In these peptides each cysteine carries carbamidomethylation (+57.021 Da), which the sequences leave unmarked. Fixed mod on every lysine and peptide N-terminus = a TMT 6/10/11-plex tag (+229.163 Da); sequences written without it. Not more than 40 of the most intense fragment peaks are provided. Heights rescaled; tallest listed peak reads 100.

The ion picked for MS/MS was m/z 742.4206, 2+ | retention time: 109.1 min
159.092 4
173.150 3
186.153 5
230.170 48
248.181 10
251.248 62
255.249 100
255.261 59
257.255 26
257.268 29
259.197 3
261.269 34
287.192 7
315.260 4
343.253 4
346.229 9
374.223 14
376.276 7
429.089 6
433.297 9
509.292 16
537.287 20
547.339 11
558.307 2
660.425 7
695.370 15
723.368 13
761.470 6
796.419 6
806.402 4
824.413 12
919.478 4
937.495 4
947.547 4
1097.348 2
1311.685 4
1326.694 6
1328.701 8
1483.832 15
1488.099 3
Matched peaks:
| m/z | ion |
|---|---|
| 376.276 | y1 |
| 433.297 | y2 |
| 547.339 | y3 |
| 660.425 | y4 |
| 761.470 | y5 |
| 947.547 | y6 |
| 287.192 | b1 |
| 374.223 | b2 |
| 537.287 | b3 |
| 723.368 | b4 |
| 824.413 | b5 |
| 937.495 | b6 |
| 806.402 | b5-H2O |
| 259.197 | a1 |
| 346.229 | a2 |
| 509.292 | a3 |
| 695.370 | a4 |
| 796.419 | a5 |
| 1483.832 | precursor |
| 159.092 | immonium W |
| 230.170 | intact tag |
First choice: GSYWTLNGK
Certainty: secure, 99%
Other contenders: none found
Modified residues: only the fixed ones; Formula: C63[13C]8H108N14[15N]2O18; Monoisotopic mass: 1482.8237 Da; Precursor mass error: +2.0 ppm; Bonds covered: 8 of 8; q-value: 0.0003

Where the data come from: The analysed material came from Cyprinodon variegatus. The enzyme used for digestion was trypsin. What were the spectra measured on? LTQ Orbitrap Elite.